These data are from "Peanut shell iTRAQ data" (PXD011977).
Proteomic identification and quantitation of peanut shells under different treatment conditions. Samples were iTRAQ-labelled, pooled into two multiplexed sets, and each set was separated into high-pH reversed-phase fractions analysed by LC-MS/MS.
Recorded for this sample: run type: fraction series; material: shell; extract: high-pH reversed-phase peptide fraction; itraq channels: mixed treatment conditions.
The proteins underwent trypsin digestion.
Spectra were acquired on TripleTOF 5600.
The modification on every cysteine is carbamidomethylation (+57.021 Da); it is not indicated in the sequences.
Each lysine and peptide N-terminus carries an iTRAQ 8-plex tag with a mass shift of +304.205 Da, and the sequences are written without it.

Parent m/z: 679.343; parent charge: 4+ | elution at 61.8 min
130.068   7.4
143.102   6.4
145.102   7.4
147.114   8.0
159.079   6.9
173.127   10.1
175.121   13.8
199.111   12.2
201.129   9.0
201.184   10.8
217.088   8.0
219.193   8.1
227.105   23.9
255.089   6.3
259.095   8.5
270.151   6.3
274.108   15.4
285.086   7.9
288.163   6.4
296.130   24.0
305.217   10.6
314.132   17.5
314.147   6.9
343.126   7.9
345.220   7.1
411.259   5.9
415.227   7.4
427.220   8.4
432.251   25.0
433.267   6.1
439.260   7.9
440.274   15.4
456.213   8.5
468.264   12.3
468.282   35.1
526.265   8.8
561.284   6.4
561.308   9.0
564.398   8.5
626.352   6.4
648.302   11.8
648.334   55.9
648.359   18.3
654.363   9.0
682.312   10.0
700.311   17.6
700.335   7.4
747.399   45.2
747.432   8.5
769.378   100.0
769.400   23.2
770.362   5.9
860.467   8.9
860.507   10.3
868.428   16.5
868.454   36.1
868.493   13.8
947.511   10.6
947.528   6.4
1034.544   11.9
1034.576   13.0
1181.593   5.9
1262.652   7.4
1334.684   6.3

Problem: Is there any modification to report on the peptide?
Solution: No reportable modification.

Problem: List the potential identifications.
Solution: YWDVPESISADLSSLVSESGIR
Confidence: 0.99

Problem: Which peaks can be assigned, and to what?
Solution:
* 769.378 = b3
* 648.334 = y6
* 747.399 = y7
* 868.454 = b4
* 468.282 = b1
* 432.251 = y4
* 314.132 = internal-PES
* 440.274 = a1
* 175.121 = y1
* 1034.544 = y10
* 947.511 = y9
* 654.363 = b2
* 561.308 = y5
* 860.467 = y8
* 427.220 = internal-PESI
* 415.227 = y4-NH3
* 1262.652 = y12
* 345.220 = y3
* 626.352 = a2
* 1181.593 = b7

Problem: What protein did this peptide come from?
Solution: Protein TRIGALACTOSYLDIACYLGLYCEROL 4 (Ahy_B09g095966, A0A444XHJ4), residues 196 to 217 (shared; other genes: 1).